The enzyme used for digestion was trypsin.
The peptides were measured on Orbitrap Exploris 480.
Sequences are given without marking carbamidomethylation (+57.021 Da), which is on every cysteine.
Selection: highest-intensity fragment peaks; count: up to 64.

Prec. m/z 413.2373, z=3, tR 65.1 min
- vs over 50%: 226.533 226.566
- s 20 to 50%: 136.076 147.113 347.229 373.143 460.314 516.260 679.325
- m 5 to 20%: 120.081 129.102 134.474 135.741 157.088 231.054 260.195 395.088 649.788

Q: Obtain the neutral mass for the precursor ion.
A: Neutral mass: 1236.690 Da; formula: (m/z − 1.00728) × 3.

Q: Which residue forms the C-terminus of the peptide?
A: Lysine (K).

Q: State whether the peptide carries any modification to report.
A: Negative.

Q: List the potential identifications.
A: MRLDYVLSLK (99%)

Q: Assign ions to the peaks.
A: y1 at 147.113 | y2 at 260.195 | y3 at 347.229 | y4 at 460.314 | b4 at 516.260 | b5 at 679.325 | y1-H2O at 129.102 | Imm-Y at 136.076

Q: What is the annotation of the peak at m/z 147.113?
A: m/z 147.113 is y1: the last residue (K), charge 1+.

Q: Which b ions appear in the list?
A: b4 and b5.